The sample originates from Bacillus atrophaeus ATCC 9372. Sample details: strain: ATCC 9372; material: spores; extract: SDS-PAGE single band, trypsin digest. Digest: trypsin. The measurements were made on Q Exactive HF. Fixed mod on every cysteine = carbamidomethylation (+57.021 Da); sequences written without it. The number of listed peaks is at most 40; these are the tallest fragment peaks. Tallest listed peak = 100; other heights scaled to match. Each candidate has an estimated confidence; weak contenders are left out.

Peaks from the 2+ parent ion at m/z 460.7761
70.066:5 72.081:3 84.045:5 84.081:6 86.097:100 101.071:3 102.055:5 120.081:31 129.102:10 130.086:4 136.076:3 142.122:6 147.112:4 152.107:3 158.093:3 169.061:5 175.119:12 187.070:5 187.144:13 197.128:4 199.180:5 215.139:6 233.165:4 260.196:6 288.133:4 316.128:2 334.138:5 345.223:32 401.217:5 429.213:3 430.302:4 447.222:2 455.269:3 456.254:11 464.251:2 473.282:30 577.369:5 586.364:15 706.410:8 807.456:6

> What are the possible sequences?
LTEFGIIK - confident, 99%

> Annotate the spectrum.
- immonium E-H2O, 84.045
- immonium K-NH3, 84.081
- immonium L/I, 86.097
- immonium E, 102.055
- immonium F, 120.081
- y1-H2O, 129.102
- y1-NH3, 130.086
- y1, 147.112
- a2, 187.144
- b2-H2O, 197.128
- b2, 215.139
- y2, 260.196
- y4, 430.302
- y5, 577.369
- y6, 706.410
- y7, 807.456
Likely also present: EGFLQGLR [z=2] - y1 175.119, b2 187.070, b3 334.138, y3 345.223, b4 447.222, y4 473.282, y5 586.364